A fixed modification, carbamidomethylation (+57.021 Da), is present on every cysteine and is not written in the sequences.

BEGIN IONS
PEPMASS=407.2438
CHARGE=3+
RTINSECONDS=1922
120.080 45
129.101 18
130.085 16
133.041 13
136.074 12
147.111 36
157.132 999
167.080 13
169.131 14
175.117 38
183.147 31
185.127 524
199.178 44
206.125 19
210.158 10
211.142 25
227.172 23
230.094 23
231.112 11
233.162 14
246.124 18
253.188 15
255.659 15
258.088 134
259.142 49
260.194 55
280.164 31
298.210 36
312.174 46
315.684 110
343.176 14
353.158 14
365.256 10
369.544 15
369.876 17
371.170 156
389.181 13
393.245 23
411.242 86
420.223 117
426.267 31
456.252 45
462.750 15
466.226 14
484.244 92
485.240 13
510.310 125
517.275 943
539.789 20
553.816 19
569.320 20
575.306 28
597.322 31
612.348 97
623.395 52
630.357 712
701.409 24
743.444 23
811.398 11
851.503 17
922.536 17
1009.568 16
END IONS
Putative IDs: none found
Neutral mass: 1218.710 Da

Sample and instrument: Proteolytic enzyme: trypsin. Measured on Orbitrap Exploris 480 (HCD).